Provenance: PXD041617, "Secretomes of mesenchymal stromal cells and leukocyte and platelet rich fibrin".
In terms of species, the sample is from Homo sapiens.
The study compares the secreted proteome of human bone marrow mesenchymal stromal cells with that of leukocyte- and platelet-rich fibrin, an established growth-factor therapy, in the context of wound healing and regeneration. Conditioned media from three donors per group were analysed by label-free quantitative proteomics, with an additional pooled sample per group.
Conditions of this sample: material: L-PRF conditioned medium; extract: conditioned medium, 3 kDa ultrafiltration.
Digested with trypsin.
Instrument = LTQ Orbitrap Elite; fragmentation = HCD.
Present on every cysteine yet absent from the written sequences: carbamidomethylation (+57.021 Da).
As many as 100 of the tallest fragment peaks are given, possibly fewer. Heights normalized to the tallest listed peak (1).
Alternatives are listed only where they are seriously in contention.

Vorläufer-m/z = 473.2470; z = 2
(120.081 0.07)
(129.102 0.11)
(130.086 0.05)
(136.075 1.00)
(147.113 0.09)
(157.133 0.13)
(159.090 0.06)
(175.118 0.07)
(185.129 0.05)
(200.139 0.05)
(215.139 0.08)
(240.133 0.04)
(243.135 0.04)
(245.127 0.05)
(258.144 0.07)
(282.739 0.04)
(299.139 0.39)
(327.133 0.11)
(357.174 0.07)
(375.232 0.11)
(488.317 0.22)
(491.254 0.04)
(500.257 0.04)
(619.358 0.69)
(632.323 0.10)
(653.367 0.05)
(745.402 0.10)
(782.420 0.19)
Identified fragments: 175.118 y1 +R; 375.232 y3 +LS; 488.317 y4 +I; 619.358 y5 +M; 782.420 y6 +Y; 327.133 b2 +YY; 245.127 y2-NH3; 299.139 a2; 136.075 imm. Y
Match: YYMILSR (confidence 99%)
PTMs: none
Chemical formula: C44H68N10O11S
Matched intensity: 69%
Bonds covered: 5 of 6
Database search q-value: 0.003
Observed mass: 944.479 Da